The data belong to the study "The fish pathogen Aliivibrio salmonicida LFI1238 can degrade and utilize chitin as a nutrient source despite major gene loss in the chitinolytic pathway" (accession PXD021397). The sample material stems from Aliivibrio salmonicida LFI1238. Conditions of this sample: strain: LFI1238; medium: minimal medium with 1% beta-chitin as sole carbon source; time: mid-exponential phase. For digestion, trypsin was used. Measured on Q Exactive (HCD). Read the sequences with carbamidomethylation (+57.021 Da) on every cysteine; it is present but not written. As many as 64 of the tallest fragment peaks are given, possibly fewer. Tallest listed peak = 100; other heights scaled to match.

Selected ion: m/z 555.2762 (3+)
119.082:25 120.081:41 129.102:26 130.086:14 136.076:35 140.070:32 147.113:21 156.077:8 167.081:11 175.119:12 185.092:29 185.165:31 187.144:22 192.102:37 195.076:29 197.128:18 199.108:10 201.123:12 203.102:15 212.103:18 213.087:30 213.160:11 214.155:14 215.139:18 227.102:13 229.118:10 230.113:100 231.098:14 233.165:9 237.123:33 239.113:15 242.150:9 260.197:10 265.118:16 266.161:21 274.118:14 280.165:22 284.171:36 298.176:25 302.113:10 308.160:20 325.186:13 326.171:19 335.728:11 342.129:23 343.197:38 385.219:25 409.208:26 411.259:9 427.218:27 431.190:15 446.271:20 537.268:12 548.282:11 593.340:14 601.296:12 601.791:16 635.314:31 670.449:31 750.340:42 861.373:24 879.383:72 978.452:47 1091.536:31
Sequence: ETITQLVEDSYTHK (0.99)
Modified residues: none | Formula: C72H114N18O27 | Error: -2.0 ppm | Share of listed intensity explained: 44% | Bond coverage: 10 of 13 | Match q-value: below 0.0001 | Measured neutral mass: 1662.807 Da
Peak labels:
129.10  y1-H2O+
130.09  y1-NH3+
136.08  imm(Y)
147.11  y1+
203.10  a2+
213.09  b2-H2O+
231.10  b2+
266.16  y2-H2O+
284.17  y2+
325.19  internal ITQ-H2O
326.17  b3-H2O+
343.20  internal ITQ
385.22  y3+
427.22  b4-H2O+
431.19  y7-H2O++
537.27  y9-H2O++
548.28  y4+
601.30  y10-H2O++
601.79  y10-NH3++
635.31  y5+
750.34  y6+
861.37  y7-H2O+
879.38  y7+
978.45  y8+
1091.54  y9+